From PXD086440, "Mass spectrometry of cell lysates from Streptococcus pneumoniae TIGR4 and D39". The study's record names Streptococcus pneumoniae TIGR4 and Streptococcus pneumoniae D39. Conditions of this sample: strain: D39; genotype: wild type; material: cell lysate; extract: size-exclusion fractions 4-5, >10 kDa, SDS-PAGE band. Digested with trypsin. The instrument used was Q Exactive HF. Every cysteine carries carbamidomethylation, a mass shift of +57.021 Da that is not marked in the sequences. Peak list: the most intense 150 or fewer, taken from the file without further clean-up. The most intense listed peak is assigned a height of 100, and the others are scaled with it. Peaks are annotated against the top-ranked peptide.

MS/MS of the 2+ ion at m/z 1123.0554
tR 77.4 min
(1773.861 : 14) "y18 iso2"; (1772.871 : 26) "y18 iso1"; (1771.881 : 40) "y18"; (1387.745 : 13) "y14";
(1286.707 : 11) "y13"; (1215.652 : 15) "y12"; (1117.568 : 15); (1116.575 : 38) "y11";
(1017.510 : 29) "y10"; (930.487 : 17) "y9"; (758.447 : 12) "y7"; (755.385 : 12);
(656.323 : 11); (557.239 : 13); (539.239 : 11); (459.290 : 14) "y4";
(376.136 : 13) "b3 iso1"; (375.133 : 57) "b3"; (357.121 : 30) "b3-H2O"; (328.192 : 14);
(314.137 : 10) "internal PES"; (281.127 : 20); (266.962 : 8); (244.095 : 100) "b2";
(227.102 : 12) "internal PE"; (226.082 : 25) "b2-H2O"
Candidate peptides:
* ENMVPESATAVVSGDLADLQAK, probability 0.99
Mods: none; Chemical formula: C94H157N25O36S; Matched intensity: 82%; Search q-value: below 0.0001; From protein: Dipeptidase PepV (pepV, A0A0H2ZMN4); Location: 217-238; Protein's organism: Streptococcus pneumoniae